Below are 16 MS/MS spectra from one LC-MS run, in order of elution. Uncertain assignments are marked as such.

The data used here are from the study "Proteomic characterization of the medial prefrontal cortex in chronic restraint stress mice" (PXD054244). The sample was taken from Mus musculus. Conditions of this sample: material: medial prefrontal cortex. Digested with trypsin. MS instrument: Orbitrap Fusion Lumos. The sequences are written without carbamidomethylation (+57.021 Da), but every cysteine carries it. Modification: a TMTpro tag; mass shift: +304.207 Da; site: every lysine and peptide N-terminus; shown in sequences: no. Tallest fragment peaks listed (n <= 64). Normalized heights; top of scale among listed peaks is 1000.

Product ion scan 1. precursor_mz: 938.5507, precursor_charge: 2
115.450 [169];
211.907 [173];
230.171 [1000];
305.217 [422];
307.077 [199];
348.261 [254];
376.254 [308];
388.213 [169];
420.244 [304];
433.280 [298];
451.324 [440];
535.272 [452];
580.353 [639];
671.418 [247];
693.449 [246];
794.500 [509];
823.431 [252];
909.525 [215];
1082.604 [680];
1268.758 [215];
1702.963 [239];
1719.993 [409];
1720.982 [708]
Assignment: DDKDTIEK (99%)
Theoretical neutral mass: 1875.0771 Da
Precursor error: +5.2 ppm
Matched intensity: 41%
Backbone bonds with an ion: 6 of 7
Peak assignments:
1082.604 → b(4)
794.500 → y(4)
535.272 → b(2)
451.324 → y(1)
305.217 → tag ion
420.244 → b(1)
671.418 → y(6)²⁺
693.449 → y(3)
909.525 → y(5)

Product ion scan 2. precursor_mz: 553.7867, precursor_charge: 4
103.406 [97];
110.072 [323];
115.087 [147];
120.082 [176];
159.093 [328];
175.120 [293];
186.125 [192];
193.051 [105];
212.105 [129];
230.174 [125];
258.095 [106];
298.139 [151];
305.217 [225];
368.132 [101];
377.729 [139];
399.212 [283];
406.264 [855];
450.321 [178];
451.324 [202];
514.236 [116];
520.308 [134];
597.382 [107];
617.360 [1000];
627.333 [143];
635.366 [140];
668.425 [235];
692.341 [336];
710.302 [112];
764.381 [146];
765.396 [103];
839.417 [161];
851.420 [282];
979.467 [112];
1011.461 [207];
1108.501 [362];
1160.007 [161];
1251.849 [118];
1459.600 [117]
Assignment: TPNLSSSLPCSHLDSHR (99%)
Theoretical neutral mass: 2211.1027 Da
Precursor error: +6.8 ppm
Matched intensity: 53%
Backbone bonds with an ion: 10 of 16
Peak assignments:
617.360 → b(3)
406.264 → b(1)
1108.501 → y(9)
110.072 → immonium H
175.120 → y(1)
399.212 → y(3)
851.420 → y(7)
305.217 → tag ion
1011.461 → y(8)
764.381 → y(6)
627.333 → y(5)
212.105 → int(PN)
514.236 → y(4)

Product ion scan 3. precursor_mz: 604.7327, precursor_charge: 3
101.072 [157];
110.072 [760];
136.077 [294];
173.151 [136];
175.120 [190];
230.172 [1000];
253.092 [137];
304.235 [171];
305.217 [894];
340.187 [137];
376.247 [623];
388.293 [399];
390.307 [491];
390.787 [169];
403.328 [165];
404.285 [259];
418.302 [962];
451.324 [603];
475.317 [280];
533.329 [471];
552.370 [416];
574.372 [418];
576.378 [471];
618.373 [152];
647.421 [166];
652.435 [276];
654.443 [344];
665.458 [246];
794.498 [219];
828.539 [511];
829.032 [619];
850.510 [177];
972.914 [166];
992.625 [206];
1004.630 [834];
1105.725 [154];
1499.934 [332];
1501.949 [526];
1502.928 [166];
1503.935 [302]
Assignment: AKPLEITK (99%)
Theoretical neutral mass: 1811.1702 Da
Precursor error: +3.3 ppm
Matched intensity: 29%
Backbone bonds with an ion: 6 of 7
Peak assignments:
305.217 → tag ion
1004.630 → y(6)
376.247 → b(1)
451.324 → y(1)
574.372 → b(5)²⁺
552.370 → y(2)
665.458 → y(3)
794.498 → y(4)
340.187 → int(PLE)

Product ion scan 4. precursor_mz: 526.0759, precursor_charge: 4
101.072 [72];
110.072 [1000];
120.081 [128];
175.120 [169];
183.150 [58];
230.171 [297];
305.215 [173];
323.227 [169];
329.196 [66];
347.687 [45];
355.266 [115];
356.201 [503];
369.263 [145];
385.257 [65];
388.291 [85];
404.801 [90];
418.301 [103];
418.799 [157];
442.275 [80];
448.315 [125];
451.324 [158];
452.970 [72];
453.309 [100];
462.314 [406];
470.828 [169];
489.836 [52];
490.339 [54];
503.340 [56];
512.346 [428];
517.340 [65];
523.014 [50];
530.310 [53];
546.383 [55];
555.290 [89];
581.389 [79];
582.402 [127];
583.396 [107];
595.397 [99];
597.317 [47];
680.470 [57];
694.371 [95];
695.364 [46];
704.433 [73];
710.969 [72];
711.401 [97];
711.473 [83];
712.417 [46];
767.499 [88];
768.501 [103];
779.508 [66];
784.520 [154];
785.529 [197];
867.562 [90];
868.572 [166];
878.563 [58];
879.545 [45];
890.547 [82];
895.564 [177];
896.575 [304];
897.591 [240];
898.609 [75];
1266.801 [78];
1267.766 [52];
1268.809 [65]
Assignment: KLQLIADPERPGR (90%)
Theoretical neutral mass: 2100.2665 Da
Precursor error: +3.8 ppm
Matched intensity: 18%
Backbone bonds with an ion: 6 of 12
Peak assignments:
356.201 → y(6)²⁺
305.215 → tag ion
175.120 → y(1)
369.263 → b(1)²⁺
711.401 → y(6)
694.371 → y(6)-NH3
101.072 → immonium Q
329.196 → y(3)
546.383 → b(4)²⁺
490.339 → b(3)²⁺+i
489.836 → b(3)²⁺
597.317 → y(5)-NH3
347.687 → y(6)-NH3²⁺

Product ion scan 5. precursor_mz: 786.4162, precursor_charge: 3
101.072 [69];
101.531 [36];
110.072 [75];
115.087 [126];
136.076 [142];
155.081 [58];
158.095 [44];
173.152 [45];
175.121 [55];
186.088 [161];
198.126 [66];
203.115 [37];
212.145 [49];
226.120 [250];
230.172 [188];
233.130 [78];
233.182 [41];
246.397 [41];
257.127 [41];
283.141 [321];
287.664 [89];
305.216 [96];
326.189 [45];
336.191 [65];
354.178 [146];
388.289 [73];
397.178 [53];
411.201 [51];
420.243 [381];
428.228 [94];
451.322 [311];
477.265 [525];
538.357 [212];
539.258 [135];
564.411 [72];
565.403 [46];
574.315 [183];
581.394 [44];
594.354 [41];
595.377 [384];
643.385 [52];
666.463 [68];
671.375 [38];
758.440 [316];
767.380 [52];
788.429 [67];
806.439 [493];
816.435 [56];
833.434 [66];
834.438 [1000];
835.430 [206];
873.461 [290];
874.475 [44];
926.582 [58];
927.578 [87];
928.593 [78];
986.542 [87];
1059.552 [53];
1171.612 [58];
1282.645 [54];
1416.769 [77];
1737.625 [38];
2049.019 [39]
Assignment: NGPPYPQGAGQLDYGSK (90%)
Theoretical neutral mass: 2356.2309 Da
Precursor error: -1.7 ppm
Matched intensity: 39%
Backbone bonds with an ion: 8 of 16
Peak assignments:
595.377 → y(3)
283.141 → int(PQG)
758.440 → y(4)
451.322 → y(1)
873.461 → y(5)
538.357 → y(2)
835.430 → y(13)-H2O²⁺
186.088 → int(GAG)
354.178 → int(PQGA)
136.076 → immonium Y
539.258 → int(PQGAGQ)
305.216 → tag ion
428.228 → y(5)-H2O²⁺
986.542 → y(6)
101.072 → immonium Q
833.434 → b(5)
1171.612 → y(8)
816.435 → b(5)-NH3
1282.645 → y(10)-NH3
411.201 → int(PQGAG)

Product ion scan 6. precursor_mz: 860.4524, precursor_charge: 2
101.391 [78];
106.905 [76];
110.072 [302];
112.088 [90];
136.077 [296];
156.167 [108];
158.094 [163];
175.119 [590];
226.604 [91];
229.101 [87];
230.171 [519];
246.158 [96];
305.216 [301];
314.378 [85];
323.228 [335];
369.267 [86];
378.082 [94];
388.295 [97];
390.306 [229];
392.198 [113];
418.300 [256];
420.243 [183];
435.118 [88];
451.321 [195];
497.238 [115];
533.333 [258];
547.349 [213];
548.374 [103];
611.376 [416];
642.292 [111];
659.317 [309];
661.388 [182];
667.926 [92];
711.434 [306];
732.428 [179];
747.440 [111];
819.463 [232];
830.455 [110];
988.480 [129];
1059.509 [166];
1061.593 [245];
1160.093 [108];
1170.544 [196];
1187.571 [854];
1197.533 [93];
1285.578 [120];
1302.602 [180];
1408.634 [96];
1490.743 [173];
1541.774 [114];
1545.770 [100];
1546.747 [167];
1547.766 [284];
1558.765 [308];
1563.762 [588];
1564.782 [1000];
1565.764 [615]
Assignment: IDQASLEYSYAR (99%)
Theoretical neutral mass: 1718.8800 Da
Precursor error: +6.0 ppm
Matched intensity: 42%
Backbone bonds with an ion: 8 of 11
Peak assignments:
1187.571 → y(10)
175.119 → y(1)
659.317 → y(5)
305.216 → tag ion
136.077 → immonium Y
533.333 → b(2)
418.300 → b(1)
1061.593 → b(7)
819.463 → b(5)
390.306 → a(1)
1170.544 → y(10)-NH3
661.388 → b(3)
1302.602 → y(11)
732.428 → b(4)
1059.509 → y(9)
158.094 → y(1)-NH3
988.480 → y(8)
1285.578 → y(11)-NH3
392.198 → y(3)-NH3
642.292 → y(5)-NH3
1545.770 → b(11)
246.158 → y(2)
112.088 → immonium R-NH3

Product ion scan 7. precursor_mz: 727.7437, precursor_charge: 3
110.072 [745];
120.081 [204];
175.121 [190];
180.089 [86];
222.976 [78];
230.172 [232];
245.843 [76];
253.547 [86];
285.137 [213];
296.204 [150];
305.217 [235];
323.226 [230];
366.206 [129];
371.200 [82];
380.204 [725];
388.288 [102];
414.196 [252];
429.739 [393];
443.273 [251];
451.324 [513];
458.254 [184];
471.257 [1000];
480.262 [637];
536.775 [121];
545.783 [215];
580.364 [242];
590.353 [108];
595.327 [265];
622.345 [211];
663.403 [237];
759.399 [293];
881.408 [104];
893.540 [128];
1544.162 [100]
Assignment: ETSHVTMVVAELEK (99%)
Theoretical neutral mass: 2180.2008 Da
Precursor error: +3.9 ppm
Matched intensity: 66%
Backbone bonds with an ion: 9 of 13
Peak assignments:
471.257 → b(6)-H2O²⁺
110.072 → immonium H
380.204 → b(4)²⁺
480.262 → b(6)²⁺
451.324 → y(1)
429.739 → b(5)²⁺
759.399 → b(4)
595.327 → b(8)²⁺
580.364 → y(2)
305.217 → tag ion
545.783 → b(7)²⁺
622.345 → b(3)
893.540 → y(5)
536.775 → b(7)-H2O²⁺
371.200 → b(4)-H2O²⁺

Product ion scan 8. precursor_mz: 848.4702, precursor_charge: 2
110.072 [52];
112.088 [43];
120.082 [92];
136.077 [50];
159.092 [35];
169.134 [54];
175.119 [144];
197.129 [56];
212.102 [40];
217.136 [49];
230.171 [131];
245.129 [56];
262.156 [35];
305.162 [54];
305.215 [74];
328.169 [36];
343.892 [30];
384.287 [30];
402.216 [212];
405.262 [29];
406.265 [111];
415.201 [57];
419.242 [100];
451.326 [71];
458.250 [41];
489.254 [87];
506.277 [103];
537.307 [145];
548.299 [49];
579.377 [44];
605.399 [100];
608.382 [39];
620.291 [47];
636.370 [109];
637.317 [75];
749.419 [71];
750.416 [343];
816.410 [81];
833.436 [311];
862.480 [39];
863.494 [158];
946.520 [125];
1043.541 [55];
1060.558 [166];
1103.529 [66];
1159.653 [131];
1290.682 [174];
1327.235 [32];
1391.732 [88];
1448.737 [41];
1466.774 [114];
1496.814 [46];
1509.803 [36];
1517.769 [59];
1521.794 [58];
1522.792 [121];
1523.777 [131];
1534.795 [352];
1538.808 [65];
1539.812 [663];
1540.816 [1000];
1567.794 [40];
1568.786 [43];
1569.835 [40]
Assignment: TMVNLPVMSPFR (99%)
Theoretical neutral mass: 1694.9173 Da
Precursor error: +5.1 ppm
Matched intensity: 42%
Backbone bonds with an ion: 9 of 11
Peak assignments:
750.416 → b(4)
833.436 → y(7)
402.216 → y(3)-NH3
1290.682 → y(11)
1060.558 → y(9)
863.494 → b(5)
537.307 → b(2)
175.119 → y(1)
946.520 → y(8)
406.265 → b(1)
636.370 → b(3)
506.277 → y(4)
419.242 → y(3)
120.082 → immonium F
489.254 → y(4)-NH3
816.410 → y(7)-NH3
637.317 → y(5)
305.215 → tag ion
1521.794 → b(11)
415.201 → int(PVMS)
1043.541 → y(9)-NH3
305.162 → y(2)-NH3
620.291 → y(5)-NH3
112.088 → immonium R-NH3
608.382 → a(3)
328.169 → int(PVM)

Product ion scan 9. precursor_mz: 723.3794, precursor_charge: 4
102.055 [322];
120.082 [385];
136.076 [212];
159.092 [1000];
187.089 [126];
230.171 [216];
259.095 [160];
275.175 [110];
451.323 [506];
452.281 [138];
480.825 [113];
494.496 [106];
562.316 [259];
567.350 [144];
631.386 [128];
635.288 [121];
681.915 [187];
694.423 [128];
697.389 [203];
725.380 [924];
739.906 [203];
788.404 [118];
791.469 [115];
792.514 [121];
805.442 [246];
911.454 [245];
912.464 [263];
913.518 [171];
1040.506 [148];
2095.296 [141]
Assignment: AEGYWEELMDTTRPDIEVK (90%)
Theoretical neutral mass: 2889.4716 Da
Precursor error: +5.9 ppm
Matched intensity: 62%
Backbone bonds with an ion: 7 of 18
Peak assignments:
159.092 → immonium W
725.380 → b(4)
451.323 → y(1)
102.055 → immonium E
912.464 → b(5)+i
562.316 → b(3)
911.454 → b(5)
136.076 → immonium Y
697.389 → a(4)
259.095 → int(EE)
1040.506 → b(6)
631.386 → y(8)²⁺
792.514 → y(4)

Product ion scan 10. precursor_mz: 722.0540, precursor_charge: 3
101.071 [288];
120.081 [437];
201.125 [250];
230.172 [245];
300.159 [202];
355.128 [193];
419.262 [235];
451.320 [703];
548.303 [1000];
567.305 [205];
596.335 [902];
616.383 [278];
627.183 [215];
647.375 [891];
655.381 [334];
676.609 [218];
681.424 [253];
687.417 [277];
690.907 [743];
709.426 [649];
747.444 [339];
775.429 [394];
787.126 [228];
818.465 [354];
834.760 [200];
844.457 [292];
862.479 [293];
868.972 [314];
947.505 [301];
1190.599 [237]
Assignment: NEVQSLNQEMASLLQR (99%)
Theoretical neutral mass: 2163.1279 Da
Precursor error: +5.7 ppm
Matched intensity: 40%
Backbone bonds with an ion: 9 of 15
Peak assignments:
548.303 → b(2)
647.375 → b(3)
775.429 → b(4)
818.465 → y(7)
947.505 → y(8)
862.479 → b(5)
844.457 → b(5)-H2O
101.071 → immonium Q
616.383 → y(5)
687.417 → y(6)
419.262 → b(1)

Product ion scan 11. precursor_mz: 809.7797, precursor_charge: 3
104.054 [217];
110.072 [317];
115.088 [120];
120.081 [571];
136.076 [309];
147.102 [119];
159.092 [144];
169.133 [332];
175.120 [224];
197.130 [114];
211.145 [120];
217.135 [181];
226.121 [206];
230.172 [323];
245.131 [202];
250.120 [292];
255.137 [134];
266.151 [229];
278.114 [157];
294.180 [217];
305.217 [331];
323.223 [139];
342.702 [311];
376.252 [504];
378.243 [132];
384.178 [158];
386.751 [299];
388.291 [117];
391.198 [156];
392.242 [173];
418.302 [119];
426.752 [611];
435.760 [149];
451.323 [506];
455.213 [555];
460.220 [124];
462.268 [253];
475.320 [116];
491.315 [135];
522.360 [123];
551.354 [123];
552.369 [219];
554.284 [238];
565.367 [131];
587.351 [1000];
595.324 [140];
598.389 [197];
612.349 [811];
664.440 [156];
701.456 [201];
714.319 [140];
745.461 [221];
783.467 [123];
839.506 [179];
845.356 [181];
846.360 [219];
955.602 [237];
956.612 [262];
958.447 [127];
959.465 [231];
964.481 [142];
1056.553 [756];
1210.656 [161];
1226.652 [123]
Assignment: APGGPVSAFLGIPFAEPPVGSR (90%)
Theoretical neutral mass: 2426.3283 Da
Precursor error: -4.5 ppm
Matched intensity: 29%
Backbone bonds with an ion: 7 of 21
Peak assignments:
587.351 → b(4)
612.349 → y(6)
1056.553 → y(10)
120.081 → immonium F
376.252 → b(1)
305.217 → tag ion
175.120 → y(1)
595.324 → y(6)-NH3
783.467 → b(6)
1226.652 → y(12)

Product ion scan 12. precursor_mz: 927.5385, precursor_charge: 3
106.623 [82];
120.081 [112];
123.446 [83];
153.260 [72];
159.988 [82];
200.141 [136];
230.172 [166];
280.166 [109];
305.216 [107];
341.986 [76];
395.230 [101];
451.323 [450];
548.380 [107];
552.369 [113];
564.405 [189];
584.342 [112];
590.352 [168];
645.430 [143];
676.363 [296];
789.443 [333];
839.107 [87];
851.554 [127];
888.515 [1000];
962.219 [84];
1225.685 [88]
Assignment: QQDIVPSLVASIGDTTSSLLK (90%)
Theoretical neutral mass: 2779.5828 Da
Precursor error: +3.9 ppm
Matched intensity: 59%
Backbone bonds with an ion: 7 of 20
Peak assignments:
888.515 → b(5)
451.323 → y(1)
789.443 → b(4)
676.363 → b(3)
564.405 → y(2)
851.554 → y(5)
305.216 → tag ion
1225.685 → y(9)

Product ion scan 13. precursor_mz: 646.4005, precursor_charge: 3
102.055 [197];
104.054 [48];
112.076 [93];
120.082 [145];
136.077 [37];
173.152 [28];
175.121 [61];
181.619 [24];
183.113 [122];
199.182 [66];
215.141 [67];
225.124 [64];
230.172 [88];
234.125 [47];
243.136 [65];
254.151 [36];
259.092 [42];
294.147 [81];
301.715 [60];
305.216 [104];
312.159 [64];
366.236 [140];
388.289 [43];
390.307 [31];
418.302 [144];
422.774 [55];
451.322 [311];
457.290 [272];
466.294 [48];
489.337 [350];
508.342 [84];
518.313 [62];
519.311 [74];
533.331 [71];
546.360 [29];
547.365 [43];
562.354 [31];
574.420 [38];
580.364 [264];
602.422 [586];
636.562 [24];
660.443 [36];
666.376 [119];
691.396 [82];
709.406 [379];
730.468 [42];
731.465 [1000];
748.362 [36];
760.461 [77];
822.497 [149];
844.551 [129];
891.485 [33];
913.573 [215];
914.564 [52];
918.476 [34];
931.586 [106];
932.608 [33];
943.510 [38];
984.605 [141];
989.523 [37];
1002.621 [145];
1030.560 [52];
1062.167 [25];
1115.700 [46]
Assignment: LALELSALIEEK (99%)
Theoretical neutral mass: 1936.1742 Da
Precursor error: +2.8 ppm
Matched intensity: 66%
Backbone bonds with an ion: 11 of 11
Peak assignments:
731.465 → b(4)
602.422 → b(3)
709.406 → y(3)
489.337 → b(2)
451.322 → y(1)
580.364 → y(2)
913.573 → b(6)-H2O
102.055 → immonium E
822.497 → y(4)
1002.621 → b(7)
418.302 → b(1)
984.605 → b(7)-H2O
844.551 → b(5)
931.586 → b(6)
305.216 → tag ion
691.396 → y(3)-H2O
760.461 → y(11)²⁺
215.141 → int(LE-CO)
243.136 → int(LE)
225.124 → int(LE-H2O)
1115.700 → b(8)
259.092 → int(EE)
574.420 → a(3)
390.307 → a(1)
562.354 → y(2)-H2O

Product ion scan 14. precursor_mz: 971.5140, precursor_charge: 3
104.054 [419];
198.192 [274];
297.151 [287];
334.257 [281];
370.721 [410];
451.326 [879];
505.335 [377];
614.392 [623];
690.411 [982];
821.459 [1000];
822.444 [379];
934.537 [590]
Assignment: TVANMLIDDTSSEIFDELYK (90%)
Theoretical neutral mass: 2911.5022 Da
Precursor error: +6.2 ppm
Matched intensity: 75%
Backbone bonds with an ion: 6 of 19
Peak assignments:
821.459 → b(5)
690.411 → b(4)
451.326 → y(1)
614.392 → y(2)
934.537 → b(6)
104.054 → immonium M
505.335 → b(2)

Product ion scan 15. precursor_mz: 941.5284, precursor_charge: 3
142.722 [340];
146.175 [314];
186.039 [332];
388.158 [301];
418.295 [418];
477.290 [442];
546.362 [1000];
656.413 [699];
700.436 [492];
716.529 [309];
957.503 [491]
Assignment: LQPGPVGLLDTIEDLGDEPALSLR (60%); anything else (40%)
Peak assignments:
546.362 → b(2)
656.413 → y(6)
700.436 → b(4)
957.503 → y(9)

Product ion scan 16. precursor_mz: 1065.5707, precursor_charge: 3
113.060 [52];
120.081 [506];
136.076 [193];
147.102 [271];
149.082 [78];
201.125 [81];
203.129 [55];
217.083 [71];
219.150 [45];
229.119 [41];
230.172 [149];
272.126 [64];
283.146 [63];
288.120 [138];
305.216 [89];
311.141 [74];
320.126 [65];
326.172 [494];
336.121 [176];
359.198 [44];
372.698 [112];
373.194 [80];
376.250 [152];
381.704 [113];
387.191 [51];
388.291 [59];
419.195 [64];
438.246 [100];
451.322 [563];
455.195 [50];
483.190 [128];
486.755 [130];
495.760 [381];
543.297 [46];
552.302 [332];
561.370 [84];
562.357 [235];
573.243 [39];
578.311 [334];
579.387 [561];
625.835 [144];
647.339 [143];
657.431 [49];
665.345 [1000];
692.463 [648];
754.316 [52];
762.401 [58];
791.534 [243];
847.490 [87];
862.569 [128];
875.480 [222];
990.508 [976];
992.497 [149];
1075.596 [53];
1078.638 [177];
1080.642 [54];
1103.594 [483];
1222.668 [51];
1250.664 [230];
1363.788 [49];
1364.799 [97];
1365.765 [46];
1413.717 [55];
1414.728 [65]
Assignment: ASDSPIDLFYGDFVGDISEAVIQK (99%)
Theoretical neutral mass: 3193.6680 Da
Precursor error: +7.0 ppm
Matched intensity: 77%
Backbone bonds with an ion: 16 of 23
Peak assignments:
665.345 → b(4)
990.508 → b(7)
692.463 → y(3)
451.322 → y(1)
579.387 → y(2)
120.081 → immonium F
326.172 → int(PID)
1103.594 → b(8)
578.311 → b(3)
791.534 → y(4)
562.357 → y(2)-NH3
1250.664 → b(9)
875.480 → b(6)
136.076 → immonium Y
1078.638 → y(7)
336.121 → int(YGD)
376.250 → b(1)
647.339 → b(4)-H2O
288.120 → int(SEA)
483.190 → int(FYGD)
862.569 → y(5)
305.216 → tag ion
847.490 → a(6)
561.370 → y(2)-H2O
201.125 → int(IS)
311.141 → int(FY)
217.083 → int(SE)
320.126 → int(GDF)
1414.728 → b(10)+i
419.195 → int(GDFV)
272.126 → int(VGD)
283.146 → int(FY-CO)
762.401 → b(5)
1413.717 → b(10)
1075.596 → a(8)
1222.668 → a(9)
387.191 → int(SEAV)
1363.788 → y(10)
229.119 → int(ID)